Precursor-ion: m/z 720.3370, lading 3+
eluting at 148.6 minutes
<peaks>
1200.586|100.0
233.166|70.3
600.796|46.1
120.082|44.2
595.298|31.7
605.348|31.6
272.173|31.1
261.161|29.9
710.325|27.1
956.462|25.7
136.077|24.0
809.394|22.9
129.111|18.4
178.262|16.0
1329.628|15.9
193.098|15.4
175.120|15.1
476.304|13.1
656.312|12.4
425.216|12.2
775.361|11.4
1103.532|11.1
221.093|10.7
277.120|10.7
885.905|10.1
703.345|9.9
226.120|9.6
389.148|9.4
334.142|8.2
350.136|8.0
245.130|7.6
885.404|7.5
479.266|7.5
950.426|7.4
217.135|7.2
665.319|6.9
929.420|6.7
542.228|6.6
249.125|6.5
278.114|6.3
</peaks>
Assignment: LFEGYGYEPFFVDGHEPR
Match probability: 99%
PTMs: none; Share of listed intensity explained: 81%; Stretches of unproven order: L1-F2, G4-Y5, G6-Y7, G14-E16
Interpreted peaks:
120.08: imm. F
136.08: imm. Y
175.12: y1
193.10: GY-CO internal
217.14: PF-CO internal
221.09: GY internal
233.17: a2
245.13: PF internal
249.13: FE-CO internal
261.16: b2
272.17: y2
277.12: FE internal
278.11: GYG internal
334.14: FEG internal
350.14: EGY internal
595.30: y5
600.80: y10++
656.31: y11-H2O++
665.32: y11++
710.33: y6
775.36: y13++
809.39: y7
885.40: y15++
885.91: y15++ isotope
956.46: y8
1103.53: y9
1200.59: y10
1329.63: y11

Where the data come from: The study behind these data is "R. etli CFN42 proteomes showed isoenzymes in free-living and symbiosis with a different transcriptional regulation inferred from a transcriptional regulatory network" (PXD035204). The specimen is from Rhizobium etli CFN 42. Recorded for this sample: strain: CFN42; material: bacteroids from root nodules; setting: symbiosis with Phaseolus vulgaris; time: 18 days post-inoculation. Proteins were subjected to digestion with trypsin. MS2 spectra: HCD, acquired on LTQ.